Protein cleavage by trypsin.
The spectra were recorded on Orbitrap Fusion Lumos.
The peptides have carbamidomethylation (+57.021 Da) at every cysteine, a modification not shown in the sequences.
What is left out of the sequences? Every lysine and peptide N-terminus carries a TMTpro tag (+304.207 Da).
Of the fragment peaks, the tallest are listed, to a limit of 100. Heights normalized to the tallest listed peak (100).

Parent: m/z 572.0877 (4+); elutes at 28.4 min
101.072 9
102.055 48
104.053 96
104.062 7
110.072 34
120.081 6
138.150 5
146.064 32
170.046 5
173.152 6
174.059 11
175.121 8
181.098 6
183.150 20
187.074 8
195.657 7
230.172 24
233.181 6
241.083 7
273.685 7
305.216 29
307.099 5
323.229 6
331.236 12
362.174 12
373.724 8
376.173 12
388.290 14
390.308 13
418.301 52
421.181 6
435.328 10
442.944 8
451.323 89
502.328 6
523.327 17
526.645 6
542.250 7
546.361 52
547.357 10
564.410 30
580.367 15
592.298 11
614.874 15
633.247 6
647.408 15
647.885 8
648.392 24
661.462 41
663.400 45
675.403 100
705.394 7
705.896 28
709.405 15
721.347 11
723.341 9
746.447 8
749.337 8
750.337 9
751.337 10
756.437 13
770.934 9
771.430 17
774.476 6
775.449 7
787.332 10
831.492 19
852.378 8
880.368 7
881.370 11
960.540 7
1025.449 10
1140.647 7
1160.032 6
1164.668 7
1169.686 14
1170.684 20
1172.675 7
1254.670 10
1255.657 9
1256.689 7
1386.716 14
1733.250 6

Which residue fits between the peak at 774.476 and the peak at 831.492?
They sit 57.016 apart, and that matches glycine (G) (residue mass 57.021).

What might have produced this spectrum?
1. IQEVGEPSKEEK 99%

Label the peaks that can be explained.
y1 = 451.323, y2 = 580.367, y3 = 709.405, y5 2+ = 614.874, y6 2+ = 663.400, y8 2+ = 756.437, b1 = 418.301, b2 = 546.361, b3 = 675.403, b4 = 774.476, b5 = 831.492, b6 = 960.540, a1 = 390.308, a3 = 647.408, imm(Q) = 101.072, imm(E) = 102.055, intact tag = 305.216

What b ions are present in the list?
b1, b2, b3, b4, b5 and b6.

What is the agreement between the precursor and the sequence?
Using the theoretical m/z of 572.0847, one obtains an error of +5.3 ppm.

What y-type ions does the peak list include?
y1, y2, y3, y5, y6 and y8.

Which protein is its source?
Translocation protein SEC62 (Sec62, Q8BU14), residues 11 to 22.